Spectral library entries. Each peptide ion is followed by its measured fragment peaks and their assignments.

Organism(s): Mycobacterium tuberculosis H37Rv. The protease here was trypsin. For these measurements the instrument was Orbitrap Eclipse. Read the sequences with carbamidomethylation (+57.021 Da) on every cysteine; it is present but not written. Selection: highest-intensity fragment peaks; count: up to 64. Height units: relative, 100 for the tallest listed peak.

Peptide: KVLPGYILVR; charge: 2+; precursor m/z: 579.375
1045.570   4%,
1030.607   12%,
1029.650   6% y9,
944.544   22%,
930.578   18% y8,
917.506   100%,
900.481   3%,
899.497   3%,
873.512   6%,
830.474   21%,
817.494   52% y7,
760.431   20%,
755.370   3%,
728.353   7%,
720.442   3% y6,
717.389   51%,
700.363   10%,
687.385   3%,
668.331   3%,
664.337   3%,
647.346   14%,
603.346   19%,
585.334   3%,
570.823   69%,
562.309   4%,
561.818   7%,
560.314   4%,
515.271   5%,
474.303   18%,
465.789   3% y8(2+),
436.229   2%,
414.271   3%,
409.250   8% y7(2+),
387.270   5% y3,
379.235   4%,
369.287   3%,
357.068   4%,
341.255   6% b3,
323.243   6% b3-H2O,
313.258   3% a3,
312.155   5%,
311.171   6%,
288.202   5%,
284.196   12%,
242.150   6%,
225.122   4%,
224.138   8%,
214.154   21%,
213.159   10%,
201.122   4%,
199.179   8%,
197.164   8%,
197.128   17%,
196.143   16%,
185.164   14%,
185.127   3%,
183.148   4%,
181.657   4%,
175.118   14% y1,
173.127   9%,
157.132   3%,
133.063   3%,
129.101   12%,
129.065   3%
Confidence in the match: confident, 98%

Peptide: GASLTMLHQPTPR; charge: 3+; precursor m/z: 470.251
1080.561   22% y9,
979.514   24% y8,
848.475   50% y7,
825.437   7%,
735.392   100% y6,
714.289   6%,
712.353   19%,
691.362   6%,
683.358   6%,
665.347   7%,
640.844   17% y11(2+),
611.300   19%,
602.223   7%,
598.333   81% y5,
597.328   21% y10(2+),
581.308   26% y5-NH3,
580.322   17% y5-H2O,
540.786   55% y9(2+),
532.275   8% y9-NH3(2+),
531.782   8% y9-H2O(2+),
510.255   7% b10-NH3(2+),
500.269   7%,
490.263   20% y8(2+),
483.241   12% internal TMLH,
455.245   9%,
453.252   9%,
452.263   23% y4-H2O,
426.247   17%,
424.742   18% y7(2+),
416.225   7% y7-NH3(2+),
415.202   9%,
413.225   7%,
383.205   6%,
382.193   9% internal MLH,
379.210   11% internal LHQ,
373.221   6% y3,
368.200   49% y6(2+),
361.199   6%,
350.681   16%,
339.204   6%,
328.170   7%,
302.172   18% internal SLT,
299.168   6%,
290.664   11% y5-H2O(2+),
284.162   17% internal SLT-H2O,
283.177   16%,
272.172   27% y2,
266.125   22% internal HQ,
255.146   23% y2-NH3,
251.151   16% internal LH,
249.099   7%,
233.096   16% internal TM,
216.098   15% b3,
205.101   20% internal TM-CO,
201.124   21% internal SL,
199.181   9%,
198.088   13% b3-H2O,
175.119   17% y1,
173.129   68% internal SL-CO,
157.097   15%,
155.093   8%,
143.082   7%,
129.066   17% b2,
110.071   34% Imm-H
Confidence in the match: confident, 99%

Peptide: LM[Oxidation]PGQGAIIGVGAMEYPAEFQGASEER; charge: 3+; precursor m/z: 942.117
1513.669   4%,
1383.616   16% y12,
1355.725   5%,
1226.695   5%,
1225.675   4%,
1220.555   100% y11,
1203.541   5% y11-NH3,
1181.619   14% b13,
1123.500   10% y10,
1110.592   5% b12,
1106.618   5%,
1056.580   5%,
1054.572   6%,
1053.549   11%,
1052.470   11% y9,
991.591   5%,
954.506   12% b10,
933.488   6%,
923.424   21% y8,
921.509   4%,
897.485   11% b9,
892.467   4%,
872.407   4%,
828.526   7%,
793.457   6%,
784.402   18% b8,
776.355   13% y7,
771.365   4%,
720.398   5% b8-CH4SO,
715.444   14%,
692.314   11% y12(2+),
671.320   11% b7,
658.327   4%,
648.295   24% y6,
637.367   10%,
628.413   4%,
617.289   65%,
610.781   21% y11(2+),
591.318   5%,
573.266   6% y5-H2O,
555.803   12%,
527.289   5%,
524.283   11% internal PGQGAI,
520.235   12% y4,
515.330   8%,
478.260   6%,
477.756   6%,
449.247   5%,
411.197   5% internal PGQGA,
402.245   9%,
391.192   4%,
389.149   4% internal GAME,
304.161   9% y2,
298.139   10% internal PAE,
289.161   4%,
261.125   8% b2,
261.090   7% internal ME,
181.660   8%,
180.101   16%,
175.118   13% y1,
169.096   8% internal PA,
141.101   4% internal PA-CO,
136.075   15% Imm-Y,
119.048   5%
Confidence in the match: confident, 99%

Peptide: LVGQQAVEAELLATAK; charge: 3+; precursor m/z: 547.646
1192.245   18%,
985.504   28%,
945.524   38% y9,
922.460   39%,
816.481   27% y8,
791.950   28%,
791.435   33%,
765.426   26%,
745.443   20% y7,
734.405   29%,
729.903   28%,
707.391   26%,
706.385   20% y14-NH3(2+),
698.392   32%,
658.870   19%,
642.362   41%,
616.408   20% y6,
597.331   31% b6,
589.358   26%,
568.315   40%,
542.307   30% parent-NH3(3+) M+1,
541.975   20% parent-NH3(3+),
531.253   29%,
526.297   20% b5,
509.286   21%,
503.320   29% y5,
462.786   19%,
455.287   16%,
415.079   15%,
395.229   17%,
390.237   17% y4,
357.036   17%,
344.184   37%,
320.162   31%,
319.200   15% y3,
299.173   21% internal QAV,
263.139   20%,
261.699   15%,
231.651   15%,
229.119   19%,
218.150   21% y2,
213.160   15% b2,
201.124   33% y2-NH3,
200.102   22%,
199.180   24%,
185.164   37% a2,
185.128   18%,
183.149   22%,
181.665   56%,
175.119   100%,
174.055   17%,
173.128   25%,
170.059   17%,
161.096   22%,
158.091   15%,
157.134   17%,
149.059   61%,
147.113   27% y1,
143.118   29%,
136.075   55%,
130.065   58%,
129.102   42% y1-H2O,
120.080   75%,
110.071   26%
Confidence in the match: confident, 99%